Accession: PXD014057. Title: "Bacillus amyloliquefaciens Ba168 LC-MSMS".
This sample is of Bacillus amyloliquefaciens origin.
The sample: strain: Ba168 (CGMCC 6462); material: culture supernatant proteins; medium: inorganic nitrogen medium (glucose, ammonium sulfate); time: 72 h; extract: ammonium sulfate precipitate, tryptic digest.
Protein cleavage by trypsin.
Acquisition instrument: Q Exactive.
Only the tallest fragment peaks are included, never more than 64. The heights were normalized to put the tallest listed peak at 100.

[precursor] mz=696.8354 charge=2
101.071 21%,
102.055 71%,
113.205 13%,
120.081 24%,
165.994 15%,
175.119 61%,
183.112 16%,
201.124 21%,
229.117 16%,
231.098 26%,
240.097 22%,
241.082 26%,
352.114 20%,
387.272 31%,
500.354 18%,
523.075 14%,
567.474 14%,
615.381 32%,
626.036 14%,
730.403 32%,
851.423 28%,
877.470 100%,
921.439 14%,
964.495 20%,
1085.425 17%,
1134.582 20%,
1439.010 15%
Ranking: {"EEEQFDDLLVR": "99%"}
Theoretical neutral mass: 1391.6569 Da
Bonds covered: 7 of 10
Observed mass: 1391.656 Da
Order taken from the database: E3-Q4, L9-V10
Explained peaks: immonium Q = 101.071, a1 = 102.055, immonium F = 120.081, y1 = 175.119, int. DL-CO = 201.124, int. DL = 229.117, a2 = 231.098, b2-H2O = 241.082, y3 = 387.272, y4 = 500.354, y5 = 615.381, y6 = 730.403, y7 = 877.470, y9 = 1134.582